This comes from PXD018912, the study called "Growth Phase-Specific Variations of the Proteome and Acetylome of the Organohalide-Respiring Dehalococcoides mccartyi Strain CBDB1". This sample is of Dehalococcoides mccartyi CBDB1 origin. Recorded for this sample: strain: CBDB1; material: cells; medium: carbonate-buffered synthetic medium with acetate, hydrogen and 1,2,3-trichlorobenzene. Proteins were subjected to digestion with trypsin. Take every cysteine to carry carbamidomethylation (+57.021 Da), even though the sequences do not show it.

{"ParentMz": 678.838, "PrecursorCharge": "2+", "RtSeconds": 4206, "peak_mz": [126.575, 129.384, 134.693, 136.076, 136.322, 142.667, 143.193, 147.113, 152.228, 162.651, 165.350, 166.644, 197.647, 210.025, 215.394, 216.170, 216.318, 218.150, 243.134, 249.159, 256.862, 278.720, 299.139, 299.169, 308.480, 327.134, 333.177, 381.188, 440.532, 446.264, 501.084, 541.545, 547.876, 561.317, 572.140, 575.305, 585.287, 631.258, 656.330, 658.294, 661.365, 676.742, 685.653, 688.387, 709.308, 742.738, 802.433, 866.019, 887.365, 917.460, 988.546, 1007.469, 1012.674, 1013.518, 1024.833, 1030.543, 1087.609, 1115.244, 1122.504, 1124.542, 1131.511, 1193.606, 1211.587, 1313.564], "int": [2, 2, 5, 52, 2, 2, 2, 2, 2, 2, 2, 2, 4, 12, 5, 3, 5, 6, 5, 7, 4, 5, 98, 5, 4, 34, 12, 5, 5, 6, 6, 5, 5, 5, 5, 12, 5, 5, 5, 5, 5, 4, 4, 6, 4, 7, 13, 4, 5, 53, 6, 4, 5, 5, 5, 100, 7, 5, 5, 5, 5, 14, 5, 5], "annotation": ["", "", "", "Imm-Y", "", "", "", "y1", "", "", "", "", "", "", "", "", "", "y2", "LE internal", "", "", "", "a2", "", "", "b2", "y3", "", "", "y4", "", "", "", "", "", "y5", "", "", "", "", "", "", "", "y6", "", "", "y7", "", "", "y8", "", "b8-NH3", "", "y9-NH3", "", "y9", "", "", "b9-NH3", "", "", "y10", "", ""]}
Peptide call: YYLDNLEIDAK, probability 99%
Calculated monoisotopic mass: 1355.6609 Da
Source protein: RNA polymerase sigma factor SigA (rpoD, A0A916KLZ1)
Location: 271-281
Precursor neutral mass: 1355.661 Da
Order not fixed by the main ion series: none